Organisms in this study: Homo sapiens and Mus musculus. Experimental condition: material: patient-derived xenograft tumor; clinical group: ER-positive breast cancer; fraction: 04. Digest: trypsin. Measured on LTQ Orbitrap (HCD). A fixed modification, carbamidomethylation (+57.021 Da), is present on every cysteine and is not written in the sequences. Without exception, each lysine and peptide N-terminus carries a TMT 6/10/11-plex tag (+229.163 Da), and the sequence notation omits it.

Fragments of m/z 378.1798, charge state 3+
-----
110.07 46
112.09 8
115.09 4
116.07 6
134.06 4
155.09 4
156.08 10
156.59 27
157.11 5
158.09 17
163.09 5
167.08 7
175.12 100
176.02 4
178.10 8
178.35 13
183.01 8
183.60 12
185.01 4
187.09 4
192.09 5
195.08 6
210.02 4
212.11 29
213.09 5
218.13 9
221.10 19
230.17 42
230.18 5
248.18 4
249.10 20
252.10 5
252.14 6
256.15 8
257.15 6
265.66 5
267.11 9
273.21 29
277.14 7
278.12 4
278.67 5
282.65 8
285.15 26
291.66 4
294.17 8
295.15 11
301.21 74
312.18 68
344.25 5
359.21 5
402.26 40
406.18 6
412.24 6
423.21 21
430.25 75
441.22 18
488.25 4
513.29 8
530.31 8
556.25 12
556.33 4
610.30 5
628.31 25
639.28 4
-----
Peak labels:
175.12	y1 +R
312.18	y2 +H
156.59	y2++
441.22	y3 +E
556.25	y4 +D
301.21	b1 +A
430.25	b2 +E
157.11	y1-H2O
158.09	y1-NH3
294.17	y2-H2O
295.15	y2-NH3
423.21	y3-H2O
212.11	y3-H2O++
639.28	y5-CH4SO
412.24	b2-H2O
513.29	b3-CH4SO
628.31	b4-CH4SO
273.21	a1
402.26	a2
249.10	internal EH-H2O
267.11	internal EH
110.07	imm H
112.09	imm R-NH3
230.17	whole tag
Call: AEM(+15.99)DEHR, probability 0.99
Mods: oxidation on M3
Precursor error: -0.5 ppm
Explained intensity: 72%
Cleavages seen: 6 of 6
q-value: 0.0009
Measured neutral mass: 1131.518 Da